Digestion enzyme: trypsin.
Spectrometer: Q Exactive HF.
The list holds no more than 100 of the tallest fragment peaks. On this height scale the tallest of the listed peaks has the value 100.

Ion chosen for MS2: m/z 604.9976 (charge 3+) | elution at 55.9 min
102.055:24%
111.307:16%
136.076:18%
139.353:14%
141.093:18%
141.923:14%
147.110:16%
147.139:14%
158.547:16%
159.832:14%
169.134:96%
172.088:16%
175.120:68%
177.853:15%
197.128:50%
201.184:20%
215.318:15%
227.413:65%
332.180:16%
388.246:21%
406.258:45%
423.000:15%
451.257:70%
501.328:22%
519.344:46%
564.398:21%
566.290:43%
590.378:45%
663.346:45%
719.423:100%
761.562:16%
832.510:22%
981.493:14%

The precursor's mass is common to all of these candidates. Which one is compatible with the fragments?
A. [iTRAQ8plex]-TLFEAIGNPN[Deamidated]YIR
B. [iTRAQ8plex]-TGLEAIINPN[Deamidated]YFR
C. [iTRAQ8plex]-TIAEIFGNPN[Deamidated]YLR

Answer: C
The b and y ions that match come to 7 for A, 2 for B and 11 for C.

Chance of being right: 98%
Fragment ions: 719.423 (b4), 451.257 (y3), 175.120 (y1), 519.344 (b2), 406.258 (b1), 663.346 (y5), 590.378 (b3), 566.290 (y4), 102.055 (imm(E)), 501.328 (b2-H2O), 832.510 (b5), 136.076 (imm(Y)), 332.180 (y5++), 981.493 (y8)